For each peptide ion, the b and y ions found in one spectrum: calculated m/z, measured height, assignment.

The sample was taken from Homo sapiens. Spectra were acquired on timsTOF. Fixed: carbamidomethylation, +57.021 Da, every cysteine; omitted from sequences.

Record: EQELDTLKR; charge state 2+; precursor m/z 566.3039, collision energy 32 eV
745.457 <1.00> [y(6)], 874.499 <0.98> [y(7)], 632.373 <0.95> [y(5)], 517.346 <0.81> [y(4)], 258.108 <0.38> [b(2)], 416.298 <0.27> [y(3)], 303.214 <0.15> [y(2)], 387.151 <0.15> [b(3)], 957.489 <0.11> [b(8)], 615.262 <0.09> [b(5)],
716.310 <0.09> [b(6)], 1002.558 <0.08> [y(8)]

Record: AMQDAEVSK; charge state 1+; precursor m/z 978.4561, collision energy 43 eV
776.378 <1.00> [y(7)], 745.319 <0.90> [b(7)], 446.170 <0.85> [b(4)], 646.250 <0.70> [b(6)], 832.351 <0.67> [b(8)], 517.208 <0.44> [b(5)]

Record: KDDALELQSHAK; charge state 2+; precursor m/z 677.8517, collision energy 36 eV
570.299 <1.00> [y(5)], 359.156 <0.92> [b(3)], 543.277 <0.78> [b(5)], 812.426 <0.73> [y(7)], 442.241 <0.66> [y(4)], 913.463 <0.55> [b(8)], 925.510 <0.55> [y(8)], 785.404 <0.44> [b(7)], 244.129 <0.42> [b(2)], 1226.601 <0.41> [y(11)],
683.383 <0.32> [y(6)], 355.209 <0.26> [y(3)], 1111.574 <0.12> [y(10)]

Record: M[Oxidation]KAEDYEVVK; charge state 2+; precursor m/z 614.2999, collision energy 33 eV
476.217 <1.00> [b(4)], 1081.487 <0.93> [b(9)], 345.250 <0.83> [y(3)], 591.244 <0.83> [b(5)], 347.175 <0.78> [b(3)], 881.425 <0.74> [y(7)], 1080.557 <0.55> [y(9)], 246.181 <0.54> [y(2)], 982.419 <0.42> [b(8)], 883.350 <0.38> [b(7)],
952.462 <0.37> [y(8)], 752.383 <0.17> [y(6)]

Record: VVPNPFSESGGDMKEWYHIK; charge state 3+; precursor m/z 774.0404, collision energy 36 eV
1012.962 <1.00> [y(17)²⁺], 957.468 <0.87> [b(9)], 725.843 <0.86> [y(12)²⁺], 955.941 <0.79> [y(16)²⁺], 567.792 <0.74> [y(8)²⁺], 1061.489 <0.74> [y(18)²⁺], 833.880 <0.65> [y(14)²⁺], 560.319 <0.64> [y(4)], 260.197 <0.57> [y(2)], 907.414 <0.47> [y(15)²⁺],
1363.646 <0.46> [y(11)], 397.256 <0.19> [y(3)]